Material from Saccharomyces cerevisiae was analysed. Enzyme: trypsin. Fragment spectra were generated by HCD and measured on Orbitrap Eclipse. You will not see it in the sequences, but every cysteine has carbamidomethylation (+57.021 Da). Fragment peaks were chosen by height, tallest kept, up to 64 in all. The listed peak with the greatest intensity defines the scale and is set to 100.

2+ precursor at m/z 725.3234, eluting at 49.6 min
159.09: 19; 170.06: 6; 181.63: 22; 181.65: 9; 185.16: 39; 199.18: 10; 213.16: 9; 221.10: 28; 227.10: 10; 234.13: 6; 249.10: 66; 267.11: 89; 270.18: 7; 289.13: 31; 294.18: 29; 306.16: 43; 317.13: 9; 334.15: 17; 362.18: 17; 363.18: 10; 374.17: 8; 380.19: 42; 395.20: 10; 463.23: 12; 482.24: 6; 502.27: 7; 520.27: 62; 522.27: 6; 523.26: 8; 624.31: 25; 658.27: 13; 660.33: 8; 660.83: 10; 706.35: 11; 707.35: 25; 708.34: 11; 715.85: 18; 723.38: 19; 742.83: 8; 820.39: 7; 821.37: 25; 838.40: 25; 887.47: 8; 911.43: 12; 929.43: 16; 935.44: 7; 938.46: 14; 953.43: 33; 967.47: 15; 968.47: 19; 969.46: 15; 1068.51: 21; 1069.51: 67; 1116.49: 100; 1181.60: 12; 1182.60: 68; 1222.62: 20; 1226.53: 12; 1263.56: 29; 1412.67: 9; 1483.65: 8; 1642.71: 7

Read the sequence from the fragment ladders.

The precursor sits at m/z 725.3234 with charge 2+, so the neutral mass is 1448.632 Da.

Take water plus a proton (19.018) as the start and read the y series from the C-terminus:
y ion 395.20: +376.18 = residues not identified by this step
y ion 523.26: +128.06 = Q
y ion 624.31: +101.05 = T
y ion 723.38: +99.07 = V
y ion 838.40: +115.02 = D
y ion 953.43: +115.03 = D
y ion 1116.49: +163.06 = Y
y ion 1263.56: +147.07 = F
Spacing between the final y ion and MH+: 186.08 = W

From these steps alone: WFYDDVTQ[gap 376.18].

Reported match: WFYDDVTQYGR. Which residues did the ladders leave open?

- YGR: calculated 376.186, observed 376.18
Its calculated mass is 1448.636 Da, and the precursor gives 1448.632.

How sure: 99%
Interpreted peaks:
y3	395.20
y4	523.26
y5	624.31
y6	723.38
y7	838.40
y8	953.43
y9	1116.49
y10	1263.56
b2	334.15
y6-NH3	706.35
y7-H2O	820.39
y7-NH3	821.37
a2	306.16
imm(W)	159.09